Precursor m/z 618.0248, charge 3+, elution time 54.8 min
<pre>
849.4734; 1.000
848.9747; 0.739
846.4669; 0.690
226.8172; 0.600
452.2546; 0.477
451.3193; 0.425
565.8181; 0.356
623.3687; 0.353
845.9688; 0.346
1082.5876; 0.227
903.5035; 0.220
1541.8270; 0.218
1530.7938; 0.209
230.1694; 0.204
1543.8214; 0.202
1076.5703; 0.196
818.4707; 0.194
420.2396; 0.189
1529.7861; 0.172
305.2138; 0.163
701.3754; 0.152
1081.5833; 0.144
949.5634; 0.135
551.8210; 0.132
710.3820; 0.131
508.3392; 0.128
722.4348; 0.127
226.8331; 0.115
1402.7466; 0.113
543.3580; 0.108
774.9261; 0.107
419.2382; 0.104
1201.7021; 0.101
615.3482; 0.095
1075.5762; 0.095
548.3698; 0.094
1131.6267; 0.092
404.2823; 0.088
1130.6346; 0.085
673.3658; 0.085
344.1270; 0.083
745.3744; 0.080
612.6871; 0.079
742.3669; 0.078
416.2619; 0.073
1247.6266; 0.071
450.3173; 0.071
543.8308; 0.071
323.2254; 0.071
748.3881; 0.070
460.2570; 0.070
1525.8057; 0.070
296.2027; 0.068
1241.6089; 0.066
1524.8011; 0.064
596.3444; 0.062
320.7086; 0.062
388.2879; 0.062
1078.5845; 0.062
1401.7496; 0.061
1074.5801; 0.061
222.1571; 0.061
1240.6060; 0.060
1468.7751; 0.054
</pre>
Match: [TMTpro]-VRPMDVQVGDK[TMTpro] 99%
Mods: a TMTpro tag on the N-terminus and a TMTpro tag on K11 | Monoisotopic mass: 1851.0533 Da | Precursor mass error: -0.4 ppm | Bond coverage: 5 of 10 | Source protein: Co-chaperonin GroES (groES, Q6MI28) | Protein's organism: Bdellovibrio bacteriovorus
Fragment assignments:
<pre>
849.4734; 1.000 [?]
848.9747; 0.739 [?]
846.4669; 0.690 [?]
226.8172; 0.600 [?]
452.2546; 0.477 [b5²⁺]
451.3193; 0.425 [y1]
565.8181; 0.356 [b7²⁺]
623.3687; 0.353 [y3]
845.9688; 0.346 [?]
1082.5876; 0.227 [?]
903.5035; 0.220 [b5]
1541.8270; 0.218 [?]
1530.7938; 0.209 [?]
230.1694; 0.204 [?]
1543.8214; 0.202 [?]
1076.5703; 0.196 [?]
818.4707; 0.194 [?]
420.2396; 0.189 [?]
1529.7861; 0.172 [?]
305.2138; 0.163 [tag ion]
701.3754; 0.152 [b10²⁺]
1081.5833; 0.144 [?]
949.5634; 0.135 [y6]
551.8210; 0.132 [?]
710.3820; 0.131 [?]
508.3392; 0.128 [?]
722.4348; 0.127 [y4]
226.8331; 0.115 [?]
1402.7466; 0.113 [?]
543.3580; 0.108 [b2-NH3]
774.9261; 0.107 [?]
419.2382; 0.104 [?]
1201.7021; 0.101 [?]
615.3482; 0.095 [b8²⁺]
1075.5762; 0.095 [?]
548.3698; 0.094 [?]
1131.6267; 0.092 [?]
404.2823; 0.088 [b1]
1130.6346; 0.085 [b7]
673.3658; 0.085 [?]
344.1270; 0.083 [internal PMD]
745.3744; 0.080 [?]
612.6871; 0.079 [?]
742.3669; 0.078 [?]
416.2619; 0.073 [?]
1247.6266; 0.071 [?]
450.3173; 0.071 [?]
543.8308; 0.071 [?]
323.2254; 0.071 [?]
748.3881; 0.070 [?]
460.2570; 0.070 [?]
1525.8057; 0.070 [?]
296.2027; 0.068 [?]
1241.6089; 0.066 [?]
1524.8011; 0.064 [?]
596.3444; 0.062 [?]
320.7086; 0.062 [b3-NH3²⁺]
388.2879; 0.062 [?]
1078.5845; 0.062 [?]
1401.7496; 0.061 [b10]
1074.5801; 0.061 [?]
222.1571; 0.061 [?]
1240.6060; 0.060 [?]
1468.7751; 0.054 [?]
</pre>

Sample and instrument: Enzyme used for proteolysis: trypsin. Measured on Orbitrap Fusion Lumos.